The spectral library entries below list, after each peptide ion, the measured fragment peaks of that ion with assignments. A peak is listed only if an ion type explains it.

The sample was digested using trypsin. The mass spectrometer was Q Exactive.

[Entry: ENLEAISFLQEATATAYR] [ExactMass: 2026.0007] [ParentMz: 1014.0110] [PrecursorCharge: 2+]
Peak m/z	Height	Annotation
175.119	7	y1
226.083	2	b2-H2O
243.134	2	int LE
244.093	17	b2
314.170	8	int LEA
339.166	12	b3-H2O
357.176	11	b3
409.218	2	y3
468.209	5	b4-H2O
510.265	4	y4
539.247	5	b5-H2O
540.231	2	b5-NH3
557.258	8	b5
581.304	6	y5
682.354	5	y6
753.389	16	y7
882.432	19	y8
1010.491	29	y9
1123.574	37	y10
1270.644	28	y11
1357.675	100	y12
1470.761	28	y13
1541.794	18	y14
1670.847	2	y15
Posterior probability: 99%

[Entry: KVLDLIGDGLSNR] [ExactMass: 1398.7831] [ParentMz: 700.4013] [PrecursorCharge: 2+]
Peak m/z	Height	Annotation
143.117	14	int IG-CO
171.112	12	int IG
175.118	85	y1
185.164	40	int VL-CO
199.180	5	int LI-CO
201.123	21	int LS
213.159	25	int VL
227.175	6	int LI
328.185	14	int VLD
546.296	63	y5
718.345	82	y7
831.430	60	y8
944.515	48	y9
1059.538	44	y10
1172.623	100	y11
1271.696	31	y12
Posterior probability: 99%

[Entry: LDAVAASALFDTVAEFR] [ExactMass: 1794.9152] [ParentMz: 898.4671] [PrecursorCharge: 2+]
Peak m/z	Height	Annotation
143.118	21	int AV-CO
171.113	48	int AV
175.119	98	y1
185.129	13	int AL
201.123	23	a2
217.082	6	int DT
229.118	54	b2
300.155	81	b3
722.385	38	y6
984.478	67	y8
1097.567	26	y9
1168.611	24	y10
1255.635	100	y11
1326.679	14	y12
1397.712	78	y13
Posterior probability: 99%